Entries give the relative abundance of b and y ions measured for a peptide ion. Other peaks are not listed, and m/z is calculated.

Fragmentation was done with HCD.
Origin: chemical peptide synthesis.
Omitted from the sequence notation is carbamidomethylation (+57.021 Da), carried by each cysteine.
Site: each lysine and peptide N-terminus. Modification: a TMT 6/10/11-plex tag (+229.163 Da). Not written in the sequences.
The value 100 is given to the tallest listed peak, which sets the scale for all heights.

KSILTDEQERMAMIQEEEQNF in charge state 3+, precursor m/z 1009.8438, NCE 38
166.086  49 y1+
280.129  37 y2+
294.218  8 b1++
337.734  30 b2++
394.276  55 b3++
408.188  7 y3+
450.818  35 b4++
501.342  14 b5++
558.855  80 b6++
587.428  51 b1+
623.376  23 b7++
674.460  22 b2+
687.406  16 b8++
751.927  16 b9++
787.544  20 b3+
829.978  28 b10++
895.498  14 b11++
900.628  14 b4+
931.016  47 b12++
996.537  100 b13++
1001.676  6 b5+
1053.079  51 b14++
1116.703  45 b6+
1117.108  44 b15++
1181.629  41 b16++
1245.745  9 b7+
1246.151  30 b17++
1310.672  16 b18++
1373.804  2 b8+
1502.847  4 b9+

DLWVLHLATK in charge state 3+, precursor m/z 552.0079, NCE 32
345.197  4 b1+
376.276  13 y1+
399.755  27 y5++
456.297  4 y6++
458.281  6 b2+
477.323  38 y2+
497.290  59 b6++
548.361  100 y3+
553.832  19 b7++
589.350  10 b8++
639.874  1 b9++
644.361  25 b3+
661.445  64 y4+
743.429  49 b4+
798.503  13 y5+
856.513  69 b5+
911.588  2 y6+
993.572  2 b6+

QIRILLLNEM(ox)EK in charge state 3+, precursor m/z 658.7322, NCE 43
253.163  16 y2++
314.211  75 b3++
358.229  53 b1+
370.753  21 b4++
376.276  100 y1+
427.295  49 b5++
471.313  27 b2+
483.837  52 b6++
505.318  58 y2+
540.379  31 b7++
597.400  48 b8++
627.414  7 b3+
652.354  4 y3+
661.922  24 b9++
740.498  4 b4+
781.396  2 y4+
853.582  10 b5+
895.439  2 y5+
966.666  11 b6+
1079.750  6 b7+
1193.793  5 b8+
1322.836  3 b9+

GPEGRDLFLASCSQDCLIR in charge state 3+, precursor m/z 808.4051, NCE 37
175.119  87 y1+
287.192  23 b1+
288.203  11 y2+
363.708  10 b5++
401.287  9 y3+
421.222  62 b6++
477.764  14 b7++
513.287  32 b3+
551.298  30 b8++
561.318  100 y4+
570.308  6 b4+
607.840  26 b9++
643.359  26 b10++
676.345  12 y5+
686.875  14 b11++
766.890  16 b12++
804.403  8 y6+
810.406  11 b13++
841.437  4 b6+
874.435  7 b14++
891.435  20 y7+
931.949  32 b15++
955.964  10 y16++
1011.964  6 b16++
1051.466  10 y8+
1069.012  11 y18++
1125.048  10 b18++
1138.498  22 y9+
1209.535  23 y10+
1322.619  3 y11+
1469.688  4 y12+

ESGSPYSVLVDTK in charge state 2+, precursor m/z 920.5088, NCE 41
359.213  54 b1+
376.276  39 y1+
446.245  29 b2+
477.323  100 y2+
503.266  44 b3+
590.298  72 b4+
592.350  25 y3+
687.351  4 b5+
691.419  14 y4+
804.503  12 y5+
850.414  19 b6+
903.571  2 y6+
937.446  28 b7+
1036.515  12 b8+
1149.599  5 b9+
1250.719  2 y9+
1363.694  1 b11+